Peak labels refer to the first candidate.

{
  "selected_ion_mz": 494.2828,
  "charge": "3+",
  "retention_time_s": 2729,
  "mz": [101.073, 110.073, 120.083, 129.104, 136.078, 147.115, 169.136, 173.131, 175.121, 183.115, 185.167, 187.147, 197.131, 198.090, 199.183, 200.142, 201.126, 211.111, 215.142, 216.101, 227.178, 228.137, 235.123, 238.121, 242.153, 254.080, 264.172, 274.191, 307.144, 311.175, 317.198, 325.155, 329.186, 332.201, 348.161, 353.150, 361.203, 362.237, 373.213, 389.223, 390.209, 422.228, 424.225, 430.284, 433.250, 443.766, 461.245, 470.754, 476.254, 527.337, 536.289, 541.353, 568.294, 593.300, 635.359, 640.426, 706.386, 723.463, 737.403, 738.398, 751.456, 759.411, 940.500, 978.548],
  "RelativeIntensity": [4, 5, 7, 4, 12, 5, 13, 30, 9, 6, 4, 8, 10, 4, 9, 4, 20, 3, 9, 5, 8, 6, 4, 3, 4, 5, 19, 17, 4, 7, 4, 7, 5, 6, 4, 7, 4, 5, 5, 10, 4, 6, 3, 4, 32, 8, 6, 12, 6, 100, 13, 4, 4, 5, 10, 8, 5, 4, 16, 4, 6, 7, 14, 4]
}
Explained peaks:
  147.115 y1 +K
  373.213 y3 +PE
  593.300 y5 +GY
  706.386 y6 +I
  422.228 y7^2+ +H
  940.500 y8 +P
  470.754 y8^2+
  228.137 b2 +LN
  329.186 b3 +T
  129.104 y1-18
  211.111 b2-17
  311.175 b3-18
  200.142 a2
  110.073 immonium H
  136.078 immonium Y
Ranking:
1. LNTIVPHIGYPEK: 99%
Theoretical neutral mass: 1479.8086 Da; Precursor mass error: +12.1 ppm; Cleavages seen: 8 of 12; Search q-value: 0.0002; Measured neutral mass: 1479.827 Da; Residues the ladder does not order: L1-N2, I4-V5, G9-Y10, P11-E12

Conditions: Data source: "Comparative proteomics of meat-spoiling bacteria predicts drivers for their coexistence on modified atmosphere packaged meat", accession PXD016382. Sample conditions: material: bacterial cells; medium: meat simulation medium; time: exponential growth phase. The sample was digested using trypsin. Fragmentation: HCD; instrument: Q Exactive HF-X.